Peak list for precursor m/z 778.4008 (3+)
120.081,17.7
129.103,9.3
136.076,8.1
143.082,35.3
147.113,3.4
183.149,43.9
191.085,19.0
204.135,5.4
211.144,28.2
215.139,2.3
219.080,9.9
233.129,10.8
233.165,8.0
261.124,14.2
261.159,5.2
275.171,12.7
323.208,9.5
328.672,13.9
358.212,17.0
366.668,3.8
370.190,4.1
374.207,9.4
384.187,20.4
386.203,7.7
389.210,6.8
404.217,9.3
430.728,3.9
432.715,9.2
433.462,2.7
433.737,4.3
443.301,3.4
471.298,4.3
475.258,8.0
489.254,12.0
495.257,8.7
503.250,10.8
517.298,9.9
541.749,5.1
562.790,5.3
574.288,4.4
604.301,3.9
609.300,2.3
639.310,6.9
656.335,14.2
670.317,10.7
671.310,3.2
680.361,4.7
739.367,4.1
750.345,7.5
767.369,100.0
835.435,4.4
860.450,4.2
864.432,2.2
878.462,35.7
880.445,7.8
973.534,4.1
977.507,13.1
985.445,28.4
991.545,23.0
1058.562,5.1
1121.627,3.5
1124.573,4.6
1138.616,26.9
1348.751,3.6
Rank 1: SMPPKGDSGQPLFLTPYIEAGK
Confidence: almost certain
Next best: n/a
Elemental formula: C106H165N25O32S | Calculated mass: 2332.1773 Da | Error: +1.4 ppm | Share of listed intensity explained: 44% | Bonds covered: 13 of 21 | From protein: Probable serine carboxypeptidase CPVL (CPVL, Q9H3G5) | Species: Homo sapiens | Neutral mass: 2332.181 Da
Ions assigned:
* 147.113 = y1
* 204.135 = y2
* 275.171 = y3
* 404.217 = y4
* 517.298 = y5
* 680.361 = y6
* 389.210 = y7++
* 878.462 = y8
* 991.545 = y9
* 1138.616 = y10
* 1348.751 = y12
* 219.080 = b2
* 985.445 = b10
* 541.749 = b11++
* 129.103 = y1-H2O
* 386.203 = y4-H2O
* 860.450 = y8-H2O
* 430.728 = y8-H2O++
* 973.534 = y9-H2O
* 191.085 = a2
* 323.208 = internal-PPK
* 358.212 = internal-PLF
* 374.207 = internal-PYI
* 471.298 = internal-PLFL
* 475.258 = internal-LTPY
* 495.257 = internal-PPKGD
* 503.250 = internal-PYIE
* 574.288 = internal-PYIEA
* 120.081 = immonium F
* 136.076 = immonium Y

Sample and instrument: The sample under study is from Homo sapiens. Fragmentation technique: HCD.